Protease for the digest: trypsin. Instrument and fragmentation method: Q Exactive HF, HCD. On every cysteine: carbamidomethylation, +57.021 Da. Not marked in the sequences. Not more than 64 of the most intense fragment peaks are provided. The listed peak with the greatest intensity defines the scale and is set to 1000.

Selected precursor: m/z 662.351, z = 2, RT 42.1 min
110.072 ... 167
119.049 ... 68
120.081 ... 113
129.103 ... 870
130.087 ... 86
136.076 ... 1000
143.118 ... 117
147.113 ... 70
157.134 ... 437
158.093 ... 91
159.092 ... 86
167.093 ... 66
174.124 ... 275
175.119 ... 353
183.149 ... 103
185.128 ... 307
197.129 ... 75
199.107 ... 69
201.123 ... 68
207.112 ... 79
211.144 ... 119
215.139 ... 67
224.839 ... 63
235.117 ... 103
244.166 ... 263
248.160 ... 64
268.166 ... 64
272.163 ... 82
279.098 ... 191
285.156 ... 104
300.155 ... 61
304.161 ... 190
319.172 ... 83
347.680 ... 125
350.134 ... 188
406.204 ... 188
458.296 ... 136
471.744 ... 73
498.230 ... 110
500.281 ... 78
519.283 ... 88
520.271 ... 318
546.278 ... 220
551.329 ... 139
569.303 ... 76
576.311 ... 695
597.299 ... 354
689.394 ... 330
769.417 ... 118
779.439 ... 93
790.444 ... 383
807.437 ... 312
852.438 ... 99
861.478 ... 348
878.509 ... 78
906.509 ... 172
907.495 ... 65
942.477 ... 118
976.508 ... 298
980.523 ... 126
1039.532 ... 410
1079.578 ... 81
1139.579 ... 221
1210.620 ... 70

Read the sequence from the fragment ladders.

The precursor m/z of 662.351 at charge 2+ translates to a neutral mass of 1322.687 Da.

Series: y; read from: C-terminus; start: water plus a proton (19.018):
y1 175.119: +156.101 = R
y3 319.172: +144.053 = a gap (could be G + S, in either order)
y4 406.204: +87.032 = S
y5 519.283: +113.079 = L/I
y6 576.311: +57.028 = G
y7 689.394: +113.083 = L/I
y8 790.444: +101.050 = T
y9 861.478: +71.034 = A
y10 976.508: +115.030 = D
y11 1139.579: +163.071 = Y
y12 1210.620: +71.041 = A
Remainder from the last y ion to MH+: 113.07 = L/I

So far the sequence reads LAYDATLGLS[gap 144.053]R, with masses in place of the unread parts. Mass does not tell L from I, so L stands for either.

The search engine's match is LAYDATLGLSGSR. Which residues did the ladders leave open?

The gap of 144.053 is GS, calculated 144.053.
Whole peptide: calculated 1322.683 Da, measured 1322.687.

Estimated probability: 0.99
Peak assignments: [(175.119, "y1"), (319.172, "y3"), (406.204, "y4"), (519.283, "y5"), (576.311, "y6"), (689.394, "y7"), (790.444, "y8"), (861.478, "y9"), (976.508, "y10"), (1139.579, "y11"), (1210.620, "y12"), (185.128, "b2"), (158.093, "y1-NH3"), (597.299, "y12-NH3++"), (157.134, "a2"), (197.129, "internal-TL-H2O"), (201.123, "internal-LS"), (215.139, "internal-TL"), (272.163, "internal-TLG"), (279.098, "internal-YD"), (350.134, "internal-AYD"), (136.076, "Imm-Y")]